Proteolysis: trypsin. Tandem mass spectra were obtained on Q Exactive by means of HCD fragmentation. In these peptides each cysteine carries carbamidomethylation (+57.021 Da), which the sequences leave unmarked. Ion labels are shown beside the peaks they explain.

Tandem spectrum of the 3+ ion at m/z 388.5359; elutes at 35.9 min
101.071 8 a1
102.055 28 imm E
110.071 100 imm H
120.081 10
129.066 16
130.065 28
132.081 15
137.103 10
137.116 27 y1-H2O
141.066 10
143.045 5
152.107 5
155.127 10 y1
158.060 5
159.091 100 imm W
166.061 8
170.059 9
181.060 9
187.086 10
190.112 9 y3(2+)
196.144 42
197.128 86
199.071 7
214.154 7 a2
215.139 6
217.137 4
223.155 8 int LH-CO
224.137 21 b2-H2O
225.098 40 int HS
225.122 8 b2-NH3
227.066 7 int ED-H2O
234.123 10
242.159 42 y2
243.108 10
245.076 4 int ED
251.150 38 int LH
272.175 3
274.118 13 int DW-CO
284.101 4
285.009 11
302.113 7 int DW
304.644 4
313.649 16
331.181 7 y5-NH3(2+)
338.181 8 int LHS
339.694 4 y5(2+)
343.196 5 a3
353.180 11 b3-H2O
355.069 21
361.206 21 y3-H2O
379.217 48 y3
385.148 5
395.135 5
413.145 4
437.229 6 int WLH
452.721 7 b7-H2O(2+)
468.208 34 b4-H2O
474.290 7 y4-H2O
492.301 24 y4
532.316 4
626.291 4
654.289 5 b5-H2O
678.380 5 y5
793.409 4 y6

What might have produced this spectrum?
QLEDWLHSK[Label:13C(6)15N(2)]
Est. probability: 99%
Not ruled out: none close

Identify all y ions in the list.
y1, y2, y3, y4, y5 and y6.

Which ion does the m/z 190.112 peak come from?
The signal at m/z 190.112 corresponds to y3(2+), namely the last 3 residues (HSK), charge 2+.